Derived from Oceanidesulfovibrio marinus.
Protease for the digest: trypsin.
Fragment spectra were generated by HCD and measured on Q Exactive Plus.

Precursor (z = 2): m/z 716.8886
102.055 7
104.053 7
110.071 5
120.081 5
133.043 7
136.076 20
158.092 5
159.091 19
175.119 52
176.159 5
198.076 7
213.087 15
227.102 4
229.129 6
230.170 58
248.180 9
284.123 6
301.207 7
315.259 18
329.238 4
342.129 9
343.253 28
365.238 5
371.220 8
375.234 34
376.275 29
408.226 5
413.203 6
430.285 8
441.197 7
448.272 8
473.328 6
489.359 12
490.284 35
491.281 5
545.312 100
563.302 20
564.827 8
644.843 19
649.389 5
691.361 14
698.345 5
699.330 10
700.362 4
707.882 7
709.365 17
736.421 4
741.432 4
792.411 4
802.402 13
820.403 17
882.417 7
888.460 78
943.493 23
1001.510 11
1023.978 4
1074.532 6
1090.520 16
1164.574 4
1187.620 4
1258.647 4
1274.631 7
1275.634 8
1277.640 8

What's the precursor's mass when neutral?
That works out to 1431.763 Da: (m/z − 1.00728) × 2.

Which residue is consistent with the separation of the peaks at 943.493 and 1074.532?
The spacing comes out at 131.039. That corresponds to methionine (M), residue mass 131.040.

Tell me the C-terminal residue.
Arginine, i.e. R.

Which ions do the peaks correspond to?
[(175.119, "y1 +R"), (490.284, "y4 +MLA"), (888.460, "y8"), (1090.520, "y10 +SD"), (343.253, "b1 +[+229.1629]-I"), (430.285, "b2 +S"), (545.312, "b3 +D"), (741.432, "b5 +PV"), (943.493, "b7 +SD"), (1074.532, "b8 +M"), (1187.620, "b9 +L"), (1258.647, "b10 +A"), (158.092, "y1-NH3"), (229.129, "y2-NH3"), (315.259, "a1"), (707.882, "p-H2O(2+)"), (213.087, "internal DP"), (104.053, "M immonium"), (230.170, "cleaved tag")]

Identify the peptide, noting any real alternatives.
[+229.1629]-ISDPVSDMLAR
Assignment confidence: 0.99

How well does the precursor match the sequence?
Against the calculated m/z of 716.8870, the error is +2.2 ppm.

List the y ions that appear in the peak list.
y1, y4, y8 and y10.

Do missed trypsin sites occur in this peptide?
It has none.